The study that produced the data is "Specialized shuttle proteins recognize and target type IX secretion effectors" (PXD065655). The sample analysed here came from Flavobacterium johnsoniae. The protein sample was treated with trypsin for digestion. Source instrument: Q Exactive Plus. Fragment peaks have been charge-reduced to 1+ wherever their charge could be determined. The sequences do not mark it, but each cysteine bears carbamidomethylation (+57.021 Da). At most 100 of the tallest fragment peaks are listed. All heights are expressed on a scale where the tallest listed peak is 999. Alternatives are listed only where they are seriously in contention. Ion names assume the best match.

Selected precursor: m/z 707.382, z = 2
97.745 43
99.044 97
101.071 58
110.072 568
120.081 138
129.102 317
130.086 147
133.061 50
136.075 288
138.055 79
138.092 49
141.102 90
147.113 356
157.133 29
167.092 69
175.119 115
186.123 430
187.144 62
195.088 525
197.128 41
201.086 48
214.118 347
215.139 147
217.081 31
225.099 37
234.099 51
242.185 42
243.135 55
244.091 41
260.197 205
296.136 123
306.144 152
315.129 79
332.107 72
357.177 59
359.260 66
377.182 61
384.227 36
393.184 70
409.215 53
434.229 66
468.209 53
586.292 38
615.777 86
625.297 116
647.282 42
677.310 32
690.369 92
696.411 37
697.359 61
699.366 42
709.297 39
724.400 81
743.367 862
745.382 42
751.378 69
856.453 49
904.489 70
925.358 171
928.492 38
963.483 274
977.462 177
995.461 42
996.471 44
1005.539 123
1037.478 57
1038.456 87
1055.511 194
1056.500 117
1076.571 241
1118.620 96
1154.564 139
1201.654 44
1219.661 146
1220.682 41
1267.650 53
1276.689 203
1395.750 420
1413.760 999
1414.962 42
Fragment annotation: y1 (147.113) | y2 (260.197) | y3 (359.260) | y6 (690.369) | y8 (904.489) | y9 (1005.539) | y10 (1118.620) | y11 (1219.661) | y12 (1276.689) | b2 (195.088) | b3 (296.136) | b4 (409.215) | b7 (724.400) | b10 (1055.511) | b11 (1154.564) | b12 (1267.650) | y1-H2O (129.102) | y1-NH3 (130.086) | y2-H2O (242.185) | y11-H2O (1201.654) | b10-H2O (1037.478) | a2 (167.092) | parent (1413.760) | internal-SED (332.107) | imm H (110.072)
Ranked matches:
  HGTITTISEDVLK: confident, 99%
Monoisotopic mass: 1412.7511 Da
Explained intensity: 44%
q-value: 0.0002
Species: Flavobacterium johnsoniae
Observed mass: 1412.749 Da